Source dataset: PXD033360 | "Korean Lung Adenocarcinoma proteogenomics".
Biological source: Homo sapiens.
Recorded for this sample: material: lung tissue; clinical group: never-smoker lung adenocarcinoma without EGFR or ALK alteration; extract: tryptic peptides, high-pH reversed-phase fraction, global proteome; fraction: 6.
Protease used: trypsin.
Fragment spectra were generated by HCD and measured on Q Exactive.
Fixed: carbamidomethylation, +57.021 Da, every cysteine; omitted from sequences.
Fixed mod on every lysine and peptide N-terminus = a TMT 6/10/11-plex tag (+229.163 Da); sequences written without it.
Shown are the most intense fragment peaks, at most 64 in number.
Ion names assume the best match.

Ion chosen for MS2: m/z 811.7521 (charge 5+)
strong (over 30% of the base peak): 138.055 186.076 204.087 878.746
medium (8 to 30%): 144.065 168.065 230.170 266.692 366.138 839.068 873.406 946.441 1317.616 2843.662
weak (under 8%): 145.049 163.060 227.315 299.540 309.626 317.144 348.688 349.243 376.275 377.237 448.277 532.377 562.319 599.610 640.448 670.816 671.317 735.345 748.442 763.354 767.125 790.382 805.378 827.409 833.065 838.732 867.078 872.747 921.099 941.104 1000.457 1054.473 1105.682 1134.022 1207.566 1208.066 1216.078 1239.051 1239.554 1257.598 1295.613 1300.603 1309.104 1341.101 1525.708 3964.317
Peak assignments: HexNAc fragment oxonium 138.055, HexNAc fragment oxonium 144.065, HexNAc-2H2O oxonium 168.065, HexNAc-H2O oxonium 186.076, HexNAc oxonium 204.087, intact tag 230.170, y2 2+ 266.692, a1 349.243, HexHexNAc oxonium 366.138, y1 376.275, b1 377.237, b2 448.277, y2 532.377, b3 562.319, y9 2+ 670.816, y9 2+ iso1 671.317, y11 2+ 763.354, Y1 3+ 878.746, b7-NH3 946.441, Y3 3+ 1000.457, Y4 3+ 1054.473, Y0 2+ 1216.078, Y1 2+ 1317.616, y11 1525.708
Plausible peptides:
- FAN(HexNAc4Hex5)NTEGQCGTCTNDRK as its M+1 isotope (probable)
Chemical formula: C154[13C]8H263N33[15N]2O80S2; Matched intensity: 79%; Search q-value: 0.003; Protein match: Mucin-5AC (MUC5AC, P98088); Protein positions: 5055-5071; Observed mass: 4053.724 Da (M+1 peak)